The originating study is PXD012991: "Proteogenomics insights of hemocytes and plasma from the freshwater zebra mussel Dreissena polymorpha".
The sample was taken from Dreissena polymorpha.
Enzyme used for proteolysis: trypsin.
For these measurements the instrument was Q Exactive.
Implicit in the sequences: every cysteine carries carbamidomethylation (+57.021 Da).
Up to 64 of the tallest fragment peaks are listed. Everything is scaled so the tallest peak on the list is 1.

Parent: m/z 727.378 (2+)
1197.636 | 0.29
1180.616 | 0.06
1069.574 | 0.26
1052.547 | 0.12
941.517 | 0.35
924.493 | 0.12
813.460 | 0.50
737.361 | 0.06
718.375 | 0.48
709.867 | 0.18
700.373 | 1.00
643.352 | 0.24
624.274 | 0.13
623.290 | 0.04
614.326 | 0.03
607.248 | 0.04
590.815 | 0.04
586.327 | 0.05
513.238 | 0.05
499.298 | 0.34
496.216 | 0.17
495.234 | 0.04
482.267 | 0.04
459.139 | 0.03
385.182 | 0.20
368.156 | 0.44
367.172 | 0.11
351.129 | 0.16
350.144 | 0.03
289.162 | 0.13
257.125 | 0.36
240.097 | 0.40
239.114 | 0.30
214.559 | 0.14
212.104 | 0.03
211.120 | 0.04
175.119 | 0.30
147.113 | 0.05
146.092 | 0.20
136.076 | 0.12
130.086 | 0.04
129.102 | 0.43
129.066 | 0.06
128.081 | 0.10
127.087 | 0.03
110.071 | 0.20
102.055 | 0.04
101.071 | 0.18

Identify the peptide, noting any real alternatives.
QQQQQLGGSPINR [99%]

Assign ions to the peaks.
ion	m/z
y1	175.119
y2	289.162
y4	499.298
y5	586.327
y6	643.352
y7	700.373
y8	813.460
y9	941.517
y10	1069.574
y11	1197.636
b2	257.125
b3	385.182
b4	513.238
y4-NH3	482.267
y9-NH3	924.493
y10-NH3	1052.547
y11-NH3	1180.616
b2-H2O	239.114
b2-NH3	240.097
b3-H2O	367.172
b3-NH3	368.156
b4-H2O	495.234
b4-NH3	496.216
b5-H2O	623.290
b5-NH3	624.274
b6-NH3	737.361
a1	101.071
precursor-H2O++	718.375

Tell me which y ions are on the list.
y1, y2, y4, y5, y6, y7, y8, y9, y10 and y11.

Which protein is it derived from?
Forty-two-three domain-containing protein 1 (DPMN_132417, A0A9D4FWP6), residues 100 to 112.

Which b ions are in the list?
b2, b3 and b4.

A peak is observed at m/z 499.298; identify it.
It is y4 at m/z 499.298: the last 4 residues (PINR), charge 1+.